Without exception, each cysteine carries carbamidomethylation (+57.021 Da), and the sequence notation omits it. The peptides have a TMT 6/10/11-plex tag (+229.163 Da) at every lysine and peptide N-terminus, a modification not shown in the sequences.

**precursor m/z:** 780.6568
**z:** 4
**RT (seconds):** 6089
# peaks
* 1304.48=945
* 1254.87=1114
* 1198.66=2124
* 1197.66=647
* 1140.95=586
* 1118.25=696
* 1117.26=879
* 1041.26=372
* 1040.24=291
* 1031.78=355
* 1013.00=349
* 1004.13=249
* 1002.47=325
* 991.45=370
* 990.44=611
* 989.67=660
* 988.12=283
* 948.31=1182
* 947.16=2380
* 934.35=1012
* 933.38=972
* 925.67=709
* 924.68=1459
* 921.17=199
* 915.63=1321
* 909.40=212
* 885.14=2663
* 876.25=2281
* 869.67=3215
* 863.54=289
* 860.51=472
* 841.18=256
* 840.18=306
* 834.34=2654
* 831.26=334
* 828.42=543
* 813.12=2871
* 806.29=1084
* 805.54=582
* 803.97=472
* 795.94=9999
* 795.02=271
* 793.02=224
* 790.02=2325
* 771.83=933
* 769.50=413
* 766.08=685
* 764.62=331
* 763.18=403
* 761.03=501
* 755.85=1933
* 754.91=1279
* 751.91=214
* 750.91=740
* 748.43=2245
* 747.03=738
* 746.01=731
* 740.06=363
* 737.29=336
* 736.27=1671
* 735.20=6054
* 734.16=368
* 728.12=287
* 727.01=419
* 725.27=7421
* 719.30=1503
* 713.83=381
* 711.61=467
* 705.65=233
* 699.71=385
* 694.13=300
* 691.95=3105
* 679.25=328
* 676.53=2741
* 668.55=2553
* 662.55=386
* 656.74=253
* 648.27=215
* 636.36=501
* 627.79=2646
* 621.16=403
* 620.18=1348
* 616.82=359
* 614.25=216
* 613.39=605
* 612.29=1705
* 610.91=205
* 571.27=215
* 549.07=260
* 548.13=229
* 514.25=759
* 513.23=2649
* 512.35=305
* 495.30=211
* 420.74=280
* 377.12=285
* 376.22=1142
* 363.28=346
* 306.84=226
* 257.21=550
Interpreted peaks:
y1: 376.22
y2: 513.23
y2 isotope: 514.25
y3: 612.29
y3 isotope: 613.39
b3: 620.18
b3 isotope: 621.16
b9++ or y9++: 627.79
y16+++: 668.55
y10++: 676.53
b10++: 691.95
y4: 725.27
b4: 735.20
b4 isotope: 736.27
b11++: 748.43
y12++: 755.85
y20+++: 795.94
b12++: 806.29
y13++: 813.12
b13++: 834.34
y14++: 869.67
b14-NH3++ or b14-H2O++: 876.25
b14++: 885.14
y15++ or b15++: 933.38
b6: 947.16
b6 isotope: 948.31
b8: 1117.26
b8 isotope: 1118.25
b21++: 1254.87
b22++: 1304.48
ID: FQDDPDGLHQLDGTPLTAEDIVHK (almost certain)
Modifications: only the fixed ones
Calculated mass: 3118.5977 Da
Mass error: +0.1 ppm
Explained intensity: 67%
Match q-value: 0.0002
Species: Mus musculus
Observed mass: 3118.598 Da

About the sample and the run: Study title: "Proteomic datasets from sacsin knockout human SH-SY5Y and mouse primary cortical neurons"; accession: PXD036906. Sampled organism(s): Mus musculus. Proteins were proteolysed with trypsin. Peptides were fragmented with CID. Fragments were measured at unit resolution, so match them within 0.5 m/z.